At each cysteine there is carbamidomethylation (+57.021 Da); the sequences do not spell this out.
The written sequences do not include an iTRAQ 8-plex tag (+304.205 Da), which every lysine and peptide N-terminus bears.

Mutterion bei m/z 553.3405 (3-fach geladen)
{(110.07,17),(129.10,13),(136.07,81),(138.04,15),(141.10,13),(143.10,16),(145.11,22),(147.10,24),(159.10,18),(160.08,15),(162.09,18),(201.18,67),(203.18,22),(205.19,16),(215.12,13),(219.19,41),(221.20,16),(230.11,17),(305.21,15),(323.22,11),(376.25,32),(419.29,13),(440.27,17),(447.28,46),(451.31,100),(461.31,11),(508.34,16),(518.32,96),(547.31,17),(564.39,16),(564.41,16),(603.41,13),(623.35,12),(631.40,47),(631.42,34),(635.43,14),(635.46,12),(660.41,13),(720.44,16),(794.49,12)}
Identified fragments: imm. Y 136.07, b(1) 376.25, a(2) 419.29, b(2) 447.28, y(1) 451.31, b(3) 518.32, y(2) 564.41, a(4) 603.41, b(4) 631.40, y(3) 635.43
Proposed peptides:
* AAALYTQAIK, 0.99
Modified residues: only the fixed ones
Theoretical neutral mass: 1657.0024 Da
Matched intensity: 45%
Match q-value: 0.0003
Neutral mass: 1657.000 Da

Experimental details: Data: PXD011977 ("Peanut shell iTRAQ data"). Taxon: Arachis hypogaea. Experimental condition: run type: fraction series; material: shell; extract: high-pH reversed-phase peptide fraction; itraq channels: mixed treatment conditions. Proteolysis: trypsin. Mass spectrometer used: TripleTOF 5600.